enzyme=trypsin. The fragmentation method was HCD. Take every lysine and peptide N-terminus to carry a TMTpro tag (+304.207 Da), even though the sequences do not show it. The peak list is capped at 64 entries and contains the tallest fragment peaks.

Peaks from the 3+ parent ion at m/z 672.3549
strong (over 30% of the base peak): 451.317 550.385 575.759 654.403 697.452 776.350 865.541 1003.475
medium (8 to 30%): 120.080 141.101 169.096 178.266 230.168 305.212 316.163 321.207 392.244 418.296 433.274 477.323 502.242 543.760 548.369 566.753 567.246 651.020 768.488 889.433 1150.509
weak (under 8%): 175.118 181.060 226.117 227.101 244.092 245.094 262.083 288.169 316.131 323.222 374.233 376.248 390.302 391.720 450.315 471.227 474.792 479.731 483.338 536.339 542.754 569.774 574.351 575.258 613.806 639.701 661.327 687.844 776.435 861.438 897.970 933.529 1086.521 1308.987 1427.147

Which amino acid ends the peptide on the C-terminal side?
Lysine [K].

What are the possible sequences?
LY[Phospho]DLNM[Oxidation]PAFVK
Estimated confidence: confident, 99%

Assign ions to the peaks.
imm(F) = 120.080, internal-PA-CO = 141.101, internal-PA = 169.096, internal-M[Oxidation]P = 245.094, internal-NM[Oxidation] = 262.083, cleaved tag = 305.212, internal-M[Oxidation]PA = 316.131, internal-PAF = 316.163, a1 = 390.302, b1 = 418.296, y5++ = 433.274, y1 = 451.317, y2 = 550.385, precursor-CH4SO+++ = 651.020, b2 = 661.327, y3 = 697.452, y4 = 768.488, b3 = 776.350, a4 = 861.438, y5 = 865.541, b4 = 889.433, b5 = 1003.475, b6 = 1150.509